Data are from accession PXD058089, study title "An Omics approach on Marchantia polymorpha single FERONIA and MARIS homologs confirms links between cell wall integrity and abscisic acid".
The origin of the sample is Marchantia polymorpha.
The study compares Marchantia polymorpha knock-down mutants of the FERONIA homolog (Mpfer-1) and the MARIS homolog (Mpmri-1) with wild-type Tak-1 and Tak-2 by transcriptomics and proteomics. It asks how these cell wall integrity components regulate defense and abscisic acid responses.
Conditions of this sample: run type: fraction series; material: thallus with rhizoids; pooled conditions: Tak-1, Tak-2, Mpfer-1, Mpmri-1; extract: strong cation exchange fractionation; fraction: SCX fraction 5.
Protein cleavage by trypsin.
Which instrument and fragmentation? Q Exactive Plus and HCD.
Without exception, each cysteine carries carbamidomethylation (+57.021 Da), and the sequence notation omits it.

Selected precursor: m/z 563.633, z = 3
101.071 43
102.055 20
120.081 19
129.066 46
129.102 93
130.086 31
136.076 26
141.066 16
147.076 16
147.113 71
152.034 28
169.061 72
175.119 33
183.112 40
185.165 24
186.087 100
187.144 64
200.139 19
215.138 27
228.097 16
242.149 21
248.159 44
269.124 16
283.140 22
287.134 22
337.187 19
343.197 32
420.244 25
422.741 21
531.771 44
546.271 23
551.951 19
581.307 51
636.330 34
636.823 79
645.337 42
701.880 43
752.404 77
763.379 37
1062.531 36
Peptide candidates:
1) GQTIQVGNKDEVTATK, probability 0.99
PTMs: none
Bond coverage: 9 of 15
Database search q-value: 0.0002
Protein: Uncharacterized protein (AXG93_3084s1050, A0A176VMB7)
Protein positions: 223-238
Species: Marchantia polymorpha
Neutral mass: 1687.877 Da
Residues the ladder does not order: G1-Q2, G7-K9, D10-V12, T13-A14
Fragment assignments:
101.071 43 immonium Q
102.055 20 immonium E
120.081 19 ?
129.066 46 ?
129.102 93 y1-H2O+
130.086 31 y1-NH3+
136.076 26 ?
141.066 16 ?
147.076 16 ?
147.113 71 y1+
152.034 28 ?
169.061 72 b2-NH3+
175.119 33 ?
183.112 40 ?
185.165 24 ?
186.087 100 b2+
187.144 64 internal TI-CO
200.139 19 ?
215.138 27 internal TI
228.097 16 ?
242.149 21 internal IQ
248.159 44 y2+
269.124 16 b3-H2O+
283.140 22 ?
287.134 22 b3+
337.187 19 ?
343.197 32 internal QTI
420.244 25 y4+
422.741 21 ?
531.771 44 y10++
546.271 23 ?
551.951 19 ?
581.307 51 y11++
636.330 34 y12-H2O++
636.823 79 y12-NH3++
645.337 42 y12++
701.880 43 y13++
752.404 77 y14++
763.379 37 y7+
1062.531 36 y10+